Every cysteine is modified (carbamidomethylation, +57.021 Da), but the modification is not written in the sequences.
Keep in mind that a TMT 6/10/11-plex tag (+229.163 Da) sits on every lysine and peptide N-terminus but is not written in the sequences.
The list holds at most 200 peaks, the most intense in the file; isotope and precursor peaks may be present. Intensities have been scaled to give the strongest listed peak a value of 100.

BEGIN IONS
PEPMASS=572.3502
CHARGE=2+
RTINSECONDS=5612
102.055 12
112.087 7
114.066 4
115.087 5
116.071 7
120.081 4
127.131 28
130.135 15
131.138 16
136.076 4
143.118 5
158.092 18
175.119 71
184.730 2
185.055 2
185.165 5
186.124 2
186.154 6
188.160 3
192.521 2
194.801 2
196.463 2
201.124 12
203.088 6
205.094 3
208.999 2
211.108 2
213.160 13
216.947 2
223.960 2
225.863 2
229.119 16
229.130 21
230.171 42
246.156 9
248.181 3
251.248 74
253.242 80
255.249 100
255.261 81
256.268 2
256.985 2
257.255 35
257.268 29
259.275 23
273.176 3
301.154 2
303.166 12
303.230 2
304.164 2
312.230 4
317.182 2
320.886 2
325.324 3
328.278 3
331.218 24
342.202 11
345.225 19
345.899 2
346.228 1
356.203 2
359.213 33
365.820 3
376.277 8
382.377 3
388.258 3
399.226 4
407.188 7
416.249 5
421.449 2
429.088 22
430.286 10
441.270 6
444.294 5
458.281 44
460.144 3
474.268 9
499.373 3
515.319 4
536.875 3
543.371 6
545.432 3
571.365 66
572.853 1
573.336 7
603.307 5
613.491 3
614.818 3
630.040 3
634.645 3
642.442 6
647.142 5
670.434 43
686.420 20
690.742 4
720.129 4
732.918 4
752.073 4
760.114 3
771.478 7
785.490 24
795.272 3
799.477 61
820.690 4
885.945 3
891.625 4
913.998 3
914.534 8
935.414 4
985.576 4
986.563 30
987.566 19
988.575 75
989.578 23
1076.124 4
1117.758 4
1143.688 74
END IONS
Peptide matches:
  EVLVEVAR - 99%
Monoisotopic mass: 1142.6862 Da
Bond coverage: 6 of 7
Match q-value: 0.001
Protein match: S-methyl-5'-thioadenosine phosphorylase (MTAP, A0A3Q2G5P3)
Observed mass: 1142.686 Da
Order not shown by the fragments: L3-V4
What each peak is: 1143.69 (prec), 175.12 (y1), 799.48 (b5), 458.28 (b2), 670.43 (b4), 230.17 (whole tag), 359.21 (b1), 127.13 (tag reporter), 331.22 (a1), 785.49 (y7), 229.13 (y2-NH3), 686.42 (y6), 345.23 (y3), 158.09 (y1-NH3), 131.14 (tag reporter), 130.14 (tag reporter), 102.06 (E immonium), 342.20 (internal LVE), 430.29 (a2), 474.27 (y4), 246.16 (y2), 112.09 (R-NH3 immonium), 771.48 (a5), 543.37 (a3), 441.27 (internal VLVE), 642.44 (a4), 399.23 (internal VEVA), 312.23 (internal VLV), 346.23 (y3 isotope)

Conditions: Derived from Cyprinodon variegatus. The study asks how the synthetic estrogen ethinyl estradiol changes the liver proteome of adult male sheepshead minnow. Fish were exposed to 100 ng/L ethinyl estradiol or a DMSO solvent control for 7 days. Five pools per treatment, each of three fish, were labelled in one TMT10-plex set and split into 8 fractions. Conditions of this sample: run type: fraction series; material: liver; sex: male; TMT mix: 5 ethinyl estradiol 100 ng/L pools and 5 solvent control (DMSO) pools; time: 7 days exposure. Protease: trypsin. Instrument = LTQ Orbitrap Elite.